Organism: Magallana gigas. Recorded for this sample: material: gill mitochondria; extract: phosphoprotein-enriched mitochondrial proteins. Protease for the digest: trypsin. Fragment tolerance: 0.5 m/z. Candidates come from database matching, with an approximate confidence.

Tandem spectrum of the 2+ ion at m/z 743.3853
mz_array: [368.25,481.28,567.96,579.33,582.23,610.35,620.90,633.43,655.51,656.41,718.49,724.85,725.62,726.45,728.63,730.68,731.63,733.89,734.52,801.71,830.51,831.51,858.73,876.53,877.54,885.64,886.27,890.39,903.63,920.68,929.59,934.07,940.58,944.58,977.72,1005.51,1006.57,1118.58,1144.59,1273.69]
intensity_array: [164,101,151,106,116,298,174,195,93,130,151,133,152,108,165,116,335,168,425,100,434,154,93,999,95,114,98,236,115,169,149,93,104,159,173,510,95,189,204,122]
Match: GYFIEPTVFADVK (fairly high, 90%)
Modifications: none; Formula: C72H104N14O20; Neutral mass: 1484.756 Da; Order taken from the database: G1-Y2, P6-V8, F9-K13
Assigned peaks:
b3+ 368.25
b4+ 481.28
y5+ 579.33
b5+ 610.35
y11++ 633.43
parent-H2O++ 734.52
y8+ 876.53
y8+ isotope 877.54
y9+ 1005.51
y9+ isotope 1006.57
y10+ 1118.58